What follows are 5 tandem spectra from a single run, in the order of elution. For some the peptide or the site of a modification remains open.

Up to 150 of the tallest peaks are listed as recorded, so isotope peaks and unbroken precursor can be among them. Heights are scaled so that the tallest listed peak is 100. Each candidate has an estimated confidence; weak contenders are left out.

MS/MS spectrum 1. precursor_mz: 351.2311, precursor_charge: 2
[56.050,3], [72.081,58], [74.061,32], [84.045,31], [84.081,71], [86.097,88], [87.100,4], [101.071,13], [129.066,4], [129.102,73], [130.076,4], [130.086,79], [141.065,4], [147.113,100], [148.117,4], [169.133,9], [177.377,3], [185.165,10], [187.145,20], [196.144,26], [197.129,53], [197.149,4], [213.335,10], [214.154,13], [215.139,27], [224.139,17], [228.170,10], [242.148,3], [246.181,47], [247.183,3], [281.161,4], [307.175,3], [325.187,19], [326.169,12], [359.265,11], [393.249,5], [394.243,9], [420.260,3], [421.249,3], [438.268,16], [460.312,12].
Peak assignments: no ion series assigned
Best hit: no confident match

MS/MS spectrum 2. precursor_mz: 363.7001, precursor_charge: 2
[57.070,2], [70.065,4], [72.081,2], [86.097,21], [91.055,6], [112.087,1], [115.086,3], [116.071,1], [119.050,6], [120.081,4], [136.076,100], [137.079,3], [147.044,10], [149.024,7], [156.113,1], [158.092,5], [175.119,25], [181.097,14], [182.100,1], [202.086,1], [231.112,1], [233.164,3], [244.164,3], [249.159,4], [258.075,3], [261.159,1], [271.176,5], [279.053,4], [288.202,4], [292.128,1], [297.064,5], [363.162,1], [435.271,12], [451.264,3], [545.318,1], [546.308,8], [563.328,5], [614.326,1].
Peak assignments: no ion series assigned
Best hit: no peptide assigned

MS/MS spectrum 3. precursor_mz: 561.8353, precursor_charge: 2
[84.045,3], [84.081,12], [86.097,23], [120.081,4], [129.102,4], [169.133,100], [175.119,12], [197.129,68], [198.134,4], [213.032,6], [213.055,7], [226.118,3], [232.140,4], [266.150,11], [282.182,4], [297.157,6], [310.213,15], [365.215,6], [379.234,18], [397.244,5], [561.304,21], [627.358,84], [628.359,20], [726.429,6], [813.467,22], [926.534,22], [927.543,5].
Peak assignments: no ion series assigned
Best hit: no confident match

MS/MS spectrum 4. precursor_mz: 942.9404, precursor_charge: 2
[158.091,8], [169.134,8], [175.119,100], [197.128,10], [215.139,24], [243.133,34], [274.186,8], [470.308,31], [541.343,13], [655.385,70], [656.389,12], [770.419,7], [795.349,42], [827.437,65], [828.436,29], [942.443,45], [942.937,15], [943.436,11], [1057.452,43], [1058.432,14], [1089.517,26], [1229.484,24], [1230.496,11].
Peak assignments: no ion series assigned
Best hit: not identified

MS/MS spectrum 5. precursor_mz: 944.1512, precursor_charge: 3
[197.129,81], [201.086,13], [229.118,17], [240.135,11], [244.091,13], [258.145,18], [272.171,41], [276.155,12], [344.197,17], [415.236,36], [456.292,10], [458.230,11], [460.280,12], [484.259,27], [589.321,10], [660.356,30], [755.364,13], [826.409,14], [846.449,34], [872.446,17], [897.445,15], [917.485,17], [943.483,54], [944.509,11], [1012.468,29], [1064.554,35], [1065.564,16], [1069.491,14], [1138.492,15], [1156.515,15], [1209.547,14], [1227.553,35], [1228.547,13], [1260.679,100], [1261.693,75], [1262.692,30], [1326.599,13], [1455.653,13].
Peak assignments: no ion series assigned
Best hit: no confident match
A peptide near this m/z would explain some peaks: AGTTVSHTAADGSAVELPVFASVAEAIEK/3 at m/z 943.48, with y2+ 276.155, y4+ 460.280, y5+ 589.321, y6+ 660.356, b8+ 755.364, b9+ 826.409, b10+ 897.445, b11+ 1012.468, b12+ 1069.491, b14+ 1227.553, y12+ 1260.679

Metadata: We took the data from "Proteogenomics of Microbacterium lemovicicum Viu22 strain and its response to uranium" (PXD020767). The sample material stems from Microbacterium sp. LEw-1055. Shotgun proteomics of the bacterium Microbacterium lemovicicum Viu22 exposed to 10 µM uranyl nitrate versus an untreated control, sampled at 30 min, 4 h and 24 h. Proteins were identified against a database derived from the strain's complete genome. Experimental condition: strain: Viu22. Protease used: trypsin. Recorded on Q Exactive HF.